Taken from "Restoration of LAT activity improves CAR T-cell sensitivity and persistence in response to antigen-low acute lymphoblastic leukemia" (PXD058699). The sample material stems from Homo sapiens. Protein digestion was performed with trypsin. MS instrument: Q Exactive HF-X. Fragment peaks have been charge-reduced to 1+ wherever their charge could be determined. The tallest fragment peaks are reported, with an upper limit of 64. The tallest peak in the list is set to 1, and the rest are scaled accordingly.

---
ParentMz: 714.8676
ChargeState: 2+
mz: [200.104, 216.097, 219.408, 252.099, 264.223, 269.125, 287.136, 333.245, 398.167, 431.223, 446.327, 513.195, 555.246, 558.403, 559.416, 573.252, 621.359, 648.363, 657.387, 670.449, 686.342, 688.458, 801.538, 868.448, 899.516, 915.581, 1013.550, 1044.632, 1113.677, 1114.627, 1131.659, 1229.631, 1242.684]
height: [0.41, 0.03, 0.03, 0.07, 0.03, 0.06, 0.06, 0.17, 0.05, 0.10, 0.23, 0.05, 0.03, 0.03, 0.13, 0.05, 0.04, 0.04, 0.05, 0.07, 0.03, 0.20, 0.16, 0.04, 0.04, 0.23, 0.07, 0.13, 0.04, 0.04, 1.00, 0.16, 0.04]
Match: AQSENLELLS(ph)LK(+4) (almost certain)
Chemical formula: C58H98[2H]4N15O24P; Mass error: -0.3 ppm; Share of listed intensity explained: 86%; Bonds covered: 7 of 11; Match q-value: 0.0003; Taxon: Homo sapiens; Measured neutral mass: 1427.721 Da
Interpreted peaks: y10-H3PO4 (1131.659); b2 (200.104); y4-H3PO4 (446.327); y8-H3PO4 (915.581); y6-H3PO4 (688.458); y3-H3PO4 (333.245); y7-H3PO4 (801.538); y10 (1229.631); y9-H3PO4 (1044.632); y5-H3PO4 (559.416); y3 (431.223); y8 (1013.550); b3-H2O (269.125); b3 (287.136); b5-NH3 (513.195); b4-H2O (398.167); y5 (657.387); y7 (899.516); int QS (216.097); y2 (264.223)